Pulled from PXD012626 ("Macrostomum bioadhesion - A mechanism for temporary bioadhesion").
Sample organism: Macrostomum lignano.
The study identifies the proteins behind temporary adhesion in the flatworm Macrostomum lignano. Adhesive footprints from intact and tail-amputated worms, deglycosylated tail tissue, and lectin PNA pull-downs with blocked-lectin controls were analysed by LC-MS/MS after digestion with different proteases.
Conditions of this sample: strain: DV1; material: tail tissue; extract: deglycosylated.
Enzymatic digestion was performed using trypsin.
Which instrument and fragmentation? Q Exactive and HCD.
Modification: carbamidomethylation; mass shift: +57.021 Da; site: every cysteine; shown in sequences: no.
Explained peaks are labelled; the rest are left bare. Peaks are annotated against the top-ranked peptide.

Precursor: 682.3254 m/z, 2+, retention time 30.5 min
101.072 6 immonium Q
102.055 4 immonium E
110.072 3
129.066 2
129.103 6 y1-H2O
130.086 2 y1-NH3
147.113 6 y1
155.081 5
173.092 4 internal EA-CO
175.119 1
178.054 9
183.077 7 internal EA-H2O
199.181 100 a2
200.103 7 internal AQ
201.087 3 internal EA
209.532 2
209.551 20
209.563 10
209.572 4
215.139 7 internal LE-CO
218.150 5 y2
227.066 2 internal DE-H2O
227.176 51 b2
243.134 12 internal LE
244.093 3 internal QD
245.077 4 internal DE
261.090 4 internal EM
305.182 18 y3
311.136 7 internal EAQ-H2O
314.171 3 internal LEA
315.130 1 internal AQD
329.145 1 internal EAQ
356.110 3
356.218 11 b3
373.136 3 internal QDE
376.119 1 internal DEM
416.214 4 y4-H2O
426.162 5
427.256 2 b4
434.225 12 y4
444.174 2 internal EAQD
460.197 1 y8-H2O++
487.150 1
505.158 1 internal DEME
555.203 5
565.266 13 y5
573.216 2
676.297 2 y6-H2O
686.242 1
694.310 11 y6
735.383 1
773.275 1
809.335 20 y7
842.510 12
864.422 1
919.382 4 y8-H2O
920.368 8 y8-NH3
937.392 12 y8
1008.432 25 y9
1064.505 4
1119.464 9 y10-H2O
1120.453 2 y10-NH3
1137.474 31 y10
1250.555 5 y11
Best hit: LLEAQDEMESAK (99%)
Mass error: +1.9 ppm; Share of listed intensity explained: 83%; Precursor neutral mass: 1362.636 Da